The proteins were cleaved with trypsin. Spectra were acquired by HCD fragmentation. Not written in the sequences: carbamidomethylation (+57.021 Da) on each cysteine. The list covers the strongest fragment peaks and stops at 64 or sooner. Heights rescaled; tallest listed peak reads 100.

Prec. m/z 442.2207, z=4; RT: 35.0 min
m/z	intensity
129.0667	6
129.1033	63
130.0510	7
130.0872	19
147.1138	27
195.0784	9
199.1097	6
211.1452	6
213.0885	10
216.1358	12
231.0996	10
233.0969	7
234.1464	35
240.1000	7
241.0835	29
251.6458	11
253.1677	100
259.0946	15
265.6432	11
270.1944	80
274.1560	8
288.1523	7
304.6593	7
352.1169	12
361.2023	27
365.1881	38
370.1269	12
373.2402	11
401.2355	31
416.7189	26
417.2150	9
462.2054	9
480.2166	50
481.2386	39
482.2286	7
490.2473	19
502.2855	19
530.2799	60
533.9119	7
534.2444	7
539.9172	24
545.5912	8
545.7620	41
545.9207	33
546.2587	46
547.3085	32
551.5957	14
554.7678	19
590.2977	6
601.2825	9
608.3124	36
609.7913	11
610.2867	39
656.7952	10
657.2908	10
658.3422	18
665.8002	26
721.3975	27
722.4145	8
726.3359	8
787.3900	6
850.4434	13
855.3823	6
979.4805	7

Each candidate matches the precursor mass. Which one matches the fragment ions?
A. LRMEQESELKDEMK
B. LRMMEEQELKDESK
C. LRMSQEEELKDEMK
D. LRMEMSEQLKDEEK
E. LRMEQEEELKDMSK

LRMEQEEELKDMSK, choice E.

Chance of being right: 0.99
Peak identities: 129.10: y(1)-H2O | 130.09: y(1)-NH3 | 147.11: y(1) | 216.14: y(2)-H2O | 231.10: int(EE-CO) | 234.15: y(2) | 241.08: int(EE-H2O) | 253.17: b(2)-NH3 | 259.09: int(EE) | 265.64: b(4)++ | 270.19: b(2) | 288.15: int(RM) | 304.66: y(5)++ | 361.20: y(6)++ | 365.19: y(3) | 373.24: a(3) | 401.24: b(3) | 416.72: y(7)-H2O++ | 417.22: y(7)-NH3++ | 462.21: y(4)-H2O | 480.22: y(4) | 481.24: y(8)-H2O++ | 490.25: y(8)++ | 502.29: a(4) | 530.28: b(4) | 545.76: y(9)-H2O++ | 546.26: y(9)-NH3++ | 551.60: y(13)+++ | 554.77: y(9)++ | 590.30: y(5)-H2O | 608.31: y(5) | 609.79: y(10)-H2O++ | 610.29: y(10)-NH3++ | 658.34: b(5) | 721.40: y(6) | 787.39: b(6) | 850.44: y(7) | 979.48: y(8)